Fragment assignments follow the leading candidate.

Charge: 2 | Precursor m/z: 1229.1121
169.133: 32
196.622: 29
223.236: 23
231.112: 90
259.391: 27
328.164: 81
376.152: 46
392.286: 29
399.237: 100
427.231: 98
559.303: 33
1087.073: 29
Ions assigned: 231.112 b2 | 328.164 b3 | 427.231 b4 | 399.237 a4
Best hit: (+26.02)-FGPVLPISEVSSLADQNGYFYK
ID confidence: 40%
Next best: something else [60%]

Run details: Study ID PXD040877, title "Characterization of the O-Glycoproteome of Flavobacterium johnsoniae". Organism: Flavobacterium johnsoniae UW101. Conditions of this sample: strain: UW101; material: soluble fraction; extract: SDS-PAGE gel bands, trypsin digest. Proteins were proteolysed with trypsin. Tandem mass spectra were obtained on Orbitrap Fusion Lumos.